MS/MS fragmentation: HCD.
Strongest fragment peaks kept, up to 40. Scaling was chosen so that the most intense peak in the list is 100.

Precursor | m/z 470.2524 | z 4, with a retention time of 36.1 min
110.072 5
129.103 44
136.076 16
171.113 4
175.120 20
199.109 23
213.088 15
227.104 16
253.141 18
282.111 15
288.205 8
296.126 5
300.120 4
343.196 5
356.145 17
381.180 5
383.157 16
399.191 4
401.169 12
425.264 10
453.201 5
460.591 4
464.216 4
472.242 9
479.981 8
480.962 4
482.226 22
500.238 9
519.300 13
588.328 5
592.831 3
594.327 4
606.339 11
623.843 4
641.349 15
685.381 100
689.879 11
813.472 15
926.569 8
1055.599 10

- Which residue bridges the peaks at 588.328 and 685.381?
  The separation is 97.053, consistent with proline (P) at residue mass 97.053.

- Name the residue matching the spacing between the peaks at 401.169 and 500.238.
  Delta = 99.069; match: valine (V) (residue mass 99.068).

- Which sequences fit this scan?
  TPDSVPPEELKPYHIR
Estimated probability: 99%

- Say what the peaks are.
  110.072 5 H immonium
129.103 44 n/a
136.076 16 Y immonium
171.113 4 a2
175.120 20 y1
199.109 23 b2
213.088 15 internal PD
227.104 16 internal PE
253.141 18 n/a
282.111 15 internal PDS-H2O
288.205 8 y2
296.126 5 b3-H2O
300.120 4 internal PDS
343.196 5 y5++
356.145 17 internal PEE
381.180 5 n/a
383.157 16 b4-H2O
399.191 4 internal PDSV
401.169 12 b4
425.264 10 y3
453.201 5 internal PPEE
460.591 4 n/a
464.216 4 n/a
472.242 9 a5
479.981 8 n/a
480.962 4 n/a
482.226 22 b5-H2O
500.238 9 b5
519.300 13 y8-H2O++
588.328 5 y4
592.831 3 y9++
594.327 4 n/a
606.339 11 n/a
623.843 4 n/a
641.349 15 y10++
685.381 100 y5
689.879 11 y11++
813.472 15 y6
926.569 8 y7
1055.599 10 y8

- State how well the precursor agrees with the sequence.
  The calculated m/z is 470.2494, so the error is +6.5 ppm.

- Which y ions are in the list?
  y1, y2, y3, y4, y5, y6, y7, y8, y9, y10 and y11.